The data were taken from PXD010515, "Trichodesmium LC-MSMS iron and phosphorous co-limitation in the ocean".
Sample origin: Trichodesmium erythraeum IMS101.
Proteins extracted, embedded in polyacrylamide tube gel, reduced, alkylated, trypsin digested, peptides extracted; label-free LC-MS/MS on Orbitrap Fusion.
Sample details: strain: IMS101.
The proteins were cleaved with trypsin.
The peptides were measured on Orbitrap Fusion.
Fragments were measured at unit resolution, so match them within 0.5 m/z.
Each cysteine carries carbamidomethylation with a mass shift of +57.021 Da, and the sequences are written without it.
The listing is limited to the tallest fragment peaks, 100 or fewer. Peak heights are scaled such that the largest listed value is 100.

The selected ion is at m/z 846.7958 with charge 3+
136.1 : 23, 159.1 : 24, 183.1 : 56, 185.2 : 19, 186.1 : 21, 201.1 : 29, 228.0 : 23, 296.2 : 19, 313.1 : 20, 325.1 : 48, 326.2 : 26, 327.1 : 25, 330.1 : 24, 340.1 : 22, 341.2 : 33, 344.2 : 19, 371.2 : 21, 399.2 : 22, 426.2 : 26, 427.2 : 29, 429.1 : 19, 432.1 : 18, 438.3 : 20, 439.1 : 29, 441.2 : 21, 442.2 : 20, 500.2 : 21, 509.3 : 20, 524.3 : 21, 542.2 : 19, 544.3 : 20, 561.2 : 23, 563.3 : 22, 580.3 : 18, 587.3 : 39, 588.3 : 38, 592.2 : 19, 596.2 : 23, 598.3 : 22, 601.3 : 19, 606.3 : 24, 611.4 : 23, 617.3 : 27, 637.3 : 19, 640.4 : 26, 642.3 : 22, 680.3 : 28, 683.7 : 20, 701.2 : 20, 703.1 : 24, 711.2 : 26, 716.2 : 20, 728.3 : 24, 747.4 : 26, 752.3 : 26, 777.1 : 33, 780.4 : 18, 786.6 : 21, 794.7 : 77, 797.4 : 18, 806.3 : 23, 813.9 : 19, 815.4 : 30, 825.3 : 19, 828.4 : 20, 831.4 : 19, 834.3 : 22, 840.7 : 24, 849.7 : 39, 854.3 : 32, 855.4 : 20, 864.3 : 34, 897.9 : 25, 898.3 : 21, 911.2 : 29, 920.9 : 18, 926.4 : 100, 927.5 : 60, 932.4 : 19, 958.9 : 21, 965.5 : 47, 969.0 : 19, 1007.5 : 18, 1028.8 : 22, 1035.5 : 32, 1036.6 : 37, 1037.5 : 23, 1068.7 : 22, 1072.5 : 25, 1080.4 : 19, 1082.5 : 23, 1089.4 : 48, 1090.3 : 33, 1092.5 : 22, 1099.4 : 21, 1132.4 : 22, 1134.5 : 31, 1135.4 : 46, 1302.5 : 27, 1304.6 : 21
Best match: LSAPLNILEWVNVYPNKPNQTK, almost certain, 99%
Mods: none; Precursor mass error: +0.5 ppm; Backbone bonds with an ion: 8 of 21; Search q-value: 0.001; Precursor neutral mass: 2537.366 Da
Explained peaks: {"y5": 587.3, "y8": 926.4, "y9": 1089.4, "y11": 1302.5, "y13++": 794.7, "y19++": 1134.5, "b2": 201.1, "b6": 596.2, "y9-NH3": 1072.5, "b2-H2O": 183.1, "immonium Y": 136.1, "immonium W": 159.1, "y8 M+1": 927.5, "y9 M+1": 1090.3}